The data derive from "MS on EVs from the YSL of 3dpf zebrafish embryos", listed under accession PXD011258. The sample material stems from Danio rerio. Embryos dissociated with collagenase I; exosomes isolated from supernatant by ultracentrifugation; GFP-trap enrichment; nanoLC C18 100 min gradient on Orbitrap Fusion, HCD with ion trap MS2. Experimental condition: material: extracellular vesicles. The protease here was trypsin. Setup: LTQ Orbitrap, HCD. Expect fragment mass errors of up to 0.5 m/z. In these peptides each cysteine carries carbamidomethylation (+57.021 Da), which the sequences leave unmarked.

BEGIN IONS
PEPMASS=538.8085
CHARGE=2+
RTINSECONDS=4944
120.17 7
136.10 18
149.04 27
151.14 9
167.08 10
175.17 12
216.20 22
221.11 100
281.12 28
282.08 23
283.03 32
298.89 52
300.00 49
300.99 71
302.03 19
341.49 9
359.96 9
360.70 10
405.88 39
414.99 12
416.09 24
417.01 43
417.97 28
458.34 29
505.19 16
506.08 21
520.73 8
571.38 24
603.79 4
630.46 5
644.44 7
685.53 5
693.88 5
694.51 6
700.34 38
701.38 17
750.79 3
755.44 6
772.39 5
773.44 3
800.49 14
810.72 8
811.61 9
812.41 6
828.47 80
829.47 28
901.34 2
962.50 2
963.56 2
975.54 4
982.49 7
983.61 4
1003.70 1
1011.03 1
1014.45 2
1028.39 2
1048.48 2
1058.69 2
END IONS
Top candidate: TFQELGILR [99%]
Mods: none; Elemental formula: C49H81N13O14; Calculated monoisotopic mass: 1075.6026 Da; Mass error: -0.1 ppm; Explained intensity: 42%; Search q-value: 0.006; Source protein: P-type phospholipid transporter (abca1b, E7F2Y6); Organism: Danio rerio; Neutral mass: 1075.602 Da
Ions assigned: 120.17 F immonium; 175.17 y1; 221.11 a2; 359.96 b3-NH3; 405.88 y7-H2O++; 414.99 y7++; 458.34 y4; 506.08 b4; 571.38 y5; 700.34 y6; 701.38 y6 iso1; 772.39 b7-NH3; 773.44 b7-NH3 iso1; 828.47 y7; 829.47 y7 iso1; 975.54 y8